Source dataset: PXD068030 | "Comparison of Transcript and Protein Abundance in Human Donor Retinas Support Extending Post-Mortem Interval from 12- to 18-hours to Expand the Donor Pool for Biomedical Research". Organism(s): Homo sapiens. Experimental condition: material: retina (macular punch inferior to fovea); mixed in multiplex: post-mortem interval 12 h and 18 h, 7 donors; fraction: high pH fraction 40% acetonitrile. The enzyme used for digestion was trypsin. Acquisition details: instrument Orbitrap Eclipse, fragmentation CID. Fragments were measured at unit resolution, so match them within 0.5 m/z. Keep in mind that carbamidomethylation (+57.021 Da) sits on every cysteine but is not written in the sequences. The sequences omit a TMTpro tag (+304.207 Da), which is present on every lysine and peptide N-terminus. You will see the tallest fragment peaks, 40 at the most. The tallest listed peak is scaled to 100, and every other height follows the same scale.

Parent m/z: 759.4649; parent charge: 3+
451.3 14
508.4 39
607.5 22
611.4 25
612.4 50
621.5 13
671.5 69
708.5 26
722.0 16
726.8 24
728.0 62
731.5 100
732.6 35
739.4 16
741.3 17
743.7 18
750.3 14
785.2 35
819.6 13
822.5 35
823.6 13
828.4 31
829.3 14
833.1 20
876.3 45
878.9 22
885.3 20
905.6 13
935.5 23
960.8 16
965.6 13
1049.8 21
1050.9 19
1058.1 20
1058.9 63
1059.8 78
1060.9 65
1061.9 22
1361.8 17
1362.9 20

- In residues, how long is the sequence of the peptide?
  12 amino acid residues.

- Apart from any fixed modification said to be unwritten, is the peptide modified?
  The answer is no.

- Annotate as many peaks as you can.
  [(451.3, "y1"), (508.4, "y2"), (621.5, "y3"), (708.5, "y4"), (822.5, "y5"), (726.8, "y10^2+"), (607.5, "b5^2+"), (671.5, "b6^2+"), (728.0, "b7^2+"), (785.2, "b8^2+"), (828.4, "b9^2+"), (885.3, "b10^2+"), (819.6, "b9-18^2+"), (876.3, "b10-18^2+"), (935.5, "y6 or b3-18"), (823.6, "y5 isotope")]

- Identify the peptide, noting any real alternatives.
  SKEFLQINSLGK
Match probability: 0.99
Could also be: none

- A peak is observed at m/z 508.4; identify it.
  The peak at m/z 508.4 is y2: the last 2 residues (GK), charge 1+.